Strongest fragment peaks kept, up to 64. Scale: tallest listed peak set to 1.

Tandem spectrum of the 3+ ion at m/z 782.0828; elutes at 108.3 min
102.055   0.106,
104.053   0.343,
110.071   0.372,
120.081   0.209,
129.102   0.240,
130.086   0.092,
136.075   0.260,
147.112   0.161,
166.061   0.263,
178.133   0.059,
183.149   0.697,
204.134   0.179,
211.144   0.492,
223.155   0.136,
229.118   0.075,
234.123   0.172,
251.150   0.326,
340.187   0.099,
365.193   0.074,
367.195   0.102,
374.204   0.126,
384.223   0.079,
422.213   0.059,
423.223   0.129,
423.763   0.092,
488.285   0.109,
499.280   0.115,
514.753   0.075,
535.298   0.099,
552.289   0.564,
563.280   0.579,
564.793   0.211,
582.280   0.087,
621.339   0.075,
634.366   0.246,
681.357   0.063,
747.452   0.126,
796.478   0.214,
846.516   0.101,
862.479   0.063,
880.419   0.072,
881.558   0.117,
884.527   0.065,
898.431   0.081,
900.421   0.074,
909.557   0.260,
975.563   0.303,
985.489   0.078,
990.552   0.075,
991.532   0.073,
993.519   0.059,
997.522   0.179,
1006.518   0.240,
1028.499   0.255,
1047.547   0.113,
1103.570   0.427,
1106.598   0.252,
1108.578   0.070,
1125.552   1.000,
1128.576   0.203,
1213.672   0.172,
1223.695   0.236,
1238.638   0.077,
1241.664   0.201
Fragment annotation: 147.112 = y_1 +K, 204.134 = y_2 +G, 367.195 = y_3 +Y, 681.357 = y_6 +VSQ, 1028.499 = y_9 +PID[Cation:Na], 514.753 = y_9++, 1125.552 = y_10 +P, 563.280 = y_10++, 1238.638 = y_11 +L, 1047.547 = y_19++, 251.150 = b_2 +LH, 365.193 = b_3 +N, 422.213 = b_4 +G, 535.298 = b_5 +L, 634.366 = b_6 +V, 747.452 = b_7 +I, 846.516 = b_8 +V, 423.763 = b_8++, 975.563 = b_9 +E, 488.285 = b_9++, 1106.598 = b_10 +M, 129.102 = y_1-H2O, 130.086 = y_1-NH3, 223.155 = a_2, 183.149 = int(LP-CO), 211.144 = int(LP), 229.118 = int(VE), 384.223 = int(NGLV), 102.055 = Imm-E, 104.053 = Imm-M, 110.071 = Imm-H, 136.075 = Imm-Y
Top hit: LHNGLVIVEMLPPIDVSQYGK with a sodium ion in place of a proton (+21.982 Da); the site is not settled
Reliability: strong, 90%
Protein: 1-acyl-sn-glycerol-3-phosphate acyltransferase (plsC, P26647)
Residues: 191-211

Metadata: The sample: material: cell-free expression reaction (PURE system); time: 16 h at 37 °C; extract: tryptic digest. Digestion was done with trypsin. The experiment used Q Exactive as its mass spectrometer.